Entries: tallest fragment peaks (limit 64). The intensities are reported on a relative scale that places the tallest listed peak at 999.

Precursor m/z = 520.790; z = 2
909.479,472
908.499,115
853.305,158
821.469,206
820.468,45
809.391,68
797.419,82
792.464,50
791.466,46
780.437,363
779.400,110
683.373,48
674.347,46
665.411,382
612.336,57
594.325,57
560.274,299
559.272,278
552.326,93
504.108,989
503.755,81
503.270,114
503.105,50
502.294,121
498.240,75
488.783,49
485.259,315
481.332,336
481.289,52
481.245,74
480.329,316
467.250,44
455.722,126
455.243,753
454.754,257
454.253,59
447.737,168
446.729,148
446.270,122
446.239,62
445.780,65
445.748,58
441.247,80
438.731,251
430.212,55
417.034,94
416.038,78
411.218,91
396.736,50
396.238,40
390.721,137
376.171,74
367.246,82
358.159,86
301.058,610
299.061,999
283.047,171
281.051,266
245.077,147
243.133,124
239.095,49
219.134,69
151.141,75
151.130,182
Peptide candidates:
1. RPINALDEL: moderate, 80%
2. RPLNALDEL: very weak, 20%
Leucine and isoleucine cannot be told apart here.
Measured neutral mass: 1039.565 Da
Labelled peaks, assuming the first:
243.13 → y2-H2O
358.16 → y3-H2O
367.25 → b3
376.17 → y3
390.72 → b7(2+)
446.24 → b8-H2O(2+)
446.73 → b8-NH3(2+)
455.24 → b8(2+)
481.29 → b4
552.33 → b5
665.41 → b6
780.44 → b7
909.48 → b8
Probable co-eluting peptide: FPNAIEHTL/2 at m/z 521.27, with b4 430.21, y5 612.34, y6 683.37, y7 797.42, b7 809.39

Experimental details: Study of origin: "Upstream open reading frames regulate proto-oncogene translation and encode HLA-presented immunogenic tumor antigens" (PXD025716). Source species: Homo sapiens. Sample conditions: material: CD34-enriched hematopoietic progenitor cells from mobilized blood; clinical group: benign (no hematological malignancy); extract: HLA class I peptides (W6/32 immunoaffinity); method: nano-LC-MS/MS, Orbitrap Fusion Lumos, CID, positive. Prep note: protease digestion skipped. Fragmentation was done with CID.